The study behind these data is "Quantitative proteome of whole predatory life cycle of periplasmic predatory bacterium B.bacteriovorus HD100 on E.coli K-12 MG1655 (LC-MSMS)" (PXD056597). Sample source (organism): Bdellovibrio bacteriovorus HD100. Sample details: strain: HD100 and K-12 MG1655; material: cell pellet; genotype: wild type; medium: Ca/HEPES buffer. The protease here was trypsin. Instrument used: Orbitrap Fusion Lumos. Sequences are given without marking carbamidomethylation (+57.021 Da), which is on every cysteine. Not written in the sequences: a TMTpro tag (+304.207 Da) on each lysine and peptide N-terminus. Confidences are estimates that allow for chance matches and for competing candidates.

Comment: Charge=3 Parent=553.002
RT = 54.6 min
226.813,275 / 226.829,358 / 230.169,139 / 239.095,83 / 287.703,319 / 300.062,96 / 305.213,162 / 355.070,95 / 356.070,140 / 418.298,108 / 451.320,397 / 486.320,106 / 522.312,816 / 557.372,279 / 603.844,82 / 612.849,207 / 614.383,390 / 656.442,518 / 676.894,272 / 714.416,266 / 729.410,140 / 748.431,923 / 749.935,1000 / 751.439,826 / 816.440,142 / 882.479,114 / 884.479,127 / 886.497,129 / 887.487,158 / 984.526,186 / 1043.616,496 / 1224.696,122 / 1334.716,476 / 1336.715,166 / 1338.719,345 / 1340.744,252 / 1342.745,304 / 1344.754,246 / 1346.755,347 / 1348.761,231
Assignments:
451.320	y(1)
614.383	y(2)
729.410	y(3)
816.440	y(4)
887.487	y(5)
984.526	y(6)
418.298	b(1)
287.703	b(2)++
1043.616	b(7)
522.312	b(7)++
603.844	b(8)++
557.372	b(2)-NH3
656.442	b(3)-NH3
305.213	whole tag
Peptide: LRVPASDYK
Confidence: firm, 99%
Modifications: only the fixed ones | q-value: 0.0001 | Protein match: Uncharacterized protein (Bd0622, Q6MQ61)